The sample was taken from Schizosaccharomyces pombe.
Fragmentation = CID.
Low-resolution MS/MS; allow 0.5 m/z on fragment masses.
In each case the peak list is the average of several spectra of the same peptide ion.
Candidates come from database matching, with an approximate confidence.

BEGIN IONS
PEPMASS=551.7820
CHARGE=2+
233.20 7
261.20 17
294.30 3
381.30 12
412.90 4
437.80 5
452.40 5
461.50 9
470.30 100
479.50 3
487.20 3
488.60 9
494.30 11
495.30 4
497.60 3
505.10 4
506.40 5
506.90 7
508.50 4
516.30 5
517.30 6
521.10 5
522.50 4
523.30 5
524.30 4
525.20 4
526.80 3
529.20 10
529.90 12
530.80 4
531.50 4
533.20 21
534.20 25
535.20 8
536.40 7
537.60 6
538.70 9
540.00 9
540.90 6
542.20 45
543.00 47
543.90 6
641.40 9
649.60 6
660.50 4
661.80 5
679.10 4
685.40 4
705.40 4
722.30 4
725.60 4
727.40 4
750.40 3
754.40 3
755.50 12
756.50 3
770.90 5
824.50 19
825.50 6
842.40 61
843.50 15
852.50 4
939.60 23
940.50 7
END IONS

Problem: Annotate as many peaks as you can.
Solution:
y2 +FK: 294.30
y3 +S: 381.30
y4 +L: 494.30
y5 +F: 641.40
y6 +N: 755.50
y7 +S: 842.40
y8 +P: 939.60
y8^2+: 470.30
b2 +YP: 261.20
y7-18: 824.50
y8-18^2+: 461.50
b6-17: 705.40
a2: 233.20
precursor-18^2+: 543.00
y4 isotope: 495.30
y6 isotope: 756.50
y7 isotope: 843.50
y8 isotope: 940.50

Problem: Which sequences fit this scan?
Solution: YPSNFLSFK - secure, 99%

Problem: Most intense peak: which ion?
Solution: m/z 470.30 is y8^2+: the last 8 residues (PSNFLSFK), charge 2+.

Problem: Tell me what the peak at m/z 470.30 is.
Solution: m/z 470.30 = y8^2+; the last 8 residues (PSNFLSFK), charge 2+.

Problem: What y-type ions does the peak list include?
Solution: y2, y3, y4, y5, y6, y7 and y8.

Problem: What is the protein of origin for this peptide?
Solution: Uncharacterized protein C3A12.08 (SPAC3A12.08, P87124), residues 83 to 91.